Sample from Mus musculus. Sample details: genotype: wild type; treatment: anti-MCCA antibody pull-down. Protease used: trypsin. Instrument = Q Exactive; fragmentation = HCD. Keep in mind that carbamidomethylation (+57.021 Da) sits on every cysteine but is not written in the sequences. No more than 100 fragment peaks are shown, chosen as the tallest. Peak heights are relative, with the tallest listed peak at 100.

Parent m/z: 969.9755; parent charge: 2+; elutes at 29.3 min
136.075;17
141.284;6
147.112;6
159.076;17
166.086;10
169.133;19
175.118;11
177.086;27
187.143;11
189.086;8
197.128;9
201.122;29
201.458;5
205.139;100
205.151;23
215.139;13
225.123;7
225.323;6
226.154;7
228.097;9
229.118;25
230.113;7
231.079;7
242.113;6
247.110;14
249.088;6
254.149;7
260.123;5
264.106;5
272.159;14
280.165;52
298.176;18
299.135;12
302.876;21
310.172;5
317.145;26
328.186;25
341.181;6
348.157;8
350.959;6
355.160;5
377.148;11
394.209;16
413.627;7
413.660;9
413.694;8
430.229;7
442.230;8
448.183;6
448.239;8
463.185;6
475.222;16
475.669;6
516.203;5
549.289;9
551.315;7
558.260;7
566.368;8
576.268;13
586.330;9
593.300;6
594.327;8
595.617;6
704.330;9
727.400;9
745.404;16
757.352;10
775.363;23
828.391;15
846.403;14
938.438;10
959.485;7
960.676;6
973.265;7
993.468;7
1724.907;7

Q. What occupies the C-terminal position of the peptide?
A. Alanine (A)

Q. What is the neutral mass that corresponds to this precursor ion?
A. Subtract 1.00728 from the m/z and multiply the result by 2: 1937.936 Da.

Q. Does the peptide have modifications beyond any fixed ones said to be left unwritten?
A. Modified: yes (oxidation on M4).

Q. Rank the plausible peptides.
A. DIVM[Oxidation]TQAAFSNPVTLGTSA, probability 99%

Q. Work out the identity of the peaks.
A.
y2 177.086
y5 448.239
y6 549.289
y8 745.404
b2 229.118
b3 328.186
b4 475.222
b5 576.268
b6 704.330
b7 775.363
b8 846.403
b9 993.468
y2-H2O 159.076
y3-H2O 260.123
y4-H2O 317.145
y5-H2O 430.229
y8-H2O 727.400
b3-H2O 310.172
b5-H2O 558.260
b7-H2O 757.352
b8-H2O 828.391
a2 201.122
internal TLG-H2O 254.149
internal TLG 272.159
internal PVT-H2O 280.165
internal PVT 298.176
internal SNP 299.135
internal VM[Oxidation]T 348.157
internal M[Oxidation]TQ 377.148
internal M[Oxidation]TQA 448.183

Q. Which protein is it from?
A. Ig kappa chain V-II region 2S1.3 (P01629), residues 1 to 19 (not unique: other genes encoding it, 1).